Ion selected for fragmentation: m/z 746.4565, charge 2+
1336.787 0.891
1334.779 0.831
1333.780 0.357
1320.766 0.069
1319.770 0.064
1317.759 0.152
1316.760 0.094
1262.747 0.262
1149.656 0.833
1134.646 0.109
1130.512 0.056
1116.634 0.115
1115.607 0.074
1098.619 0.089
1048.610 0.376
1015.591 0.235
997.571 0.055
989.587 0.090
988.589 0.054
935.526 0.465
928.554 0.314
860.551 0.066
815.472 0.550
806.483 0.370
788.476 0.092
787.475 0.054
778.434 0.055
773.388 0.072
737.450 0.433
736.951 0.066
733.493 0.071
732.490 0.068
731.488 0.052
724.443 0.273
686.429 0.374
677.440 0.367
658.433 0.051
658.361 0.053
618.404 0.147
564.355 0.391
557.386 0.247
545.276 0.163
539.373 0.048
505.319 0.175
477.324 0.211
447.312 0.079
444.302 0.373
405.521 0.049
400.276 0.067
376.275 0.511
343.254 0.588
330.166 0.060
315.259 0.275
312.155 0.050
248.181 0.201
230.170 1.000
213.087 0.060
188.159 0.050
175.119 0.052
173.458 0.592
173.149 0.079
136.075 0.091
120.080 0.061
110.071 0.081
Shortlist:
#1 [TMT6plex]-LTLEELSTK[TMT6plex]: very high
Molecular formula: C61[13C]8H120N12[15N]2O21 | Intensity explained: 59% | Backbone bonds with an ion: 8 of 8 | Taxon: Homo sapiens | Residues the ladder does not order: none
Peak labels: 230.170: whole tag, 312.155: int(ELS-18), 315.259: a1, 330.166: int(ELS), 343.254: b1, 376.275: y1, 444.302: b2, 477.324: y2, 539.373: b3-18, 557.386: b3, 564.355: y3, 658.433: a4, 677.440: y4, 686.429: b4, 737.450: p-18^2+, 787.475: a5, 788.476: y5-18, 806.483: y5, 815.472: b5, 928.554: b6, 935.526: y6, 997.571: b7-18, 1015.591: b7, 1048.610: y7, 1098.619: b8-18, 1116.634: b8, 1149.656: y8

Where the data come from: The sample derives from Homo sapiens. Sample details: material: sperm from semen; clinical group: normal. Protease used: trypsin. How were the spectra acquired? On Orbitrap Fusion, using HCD.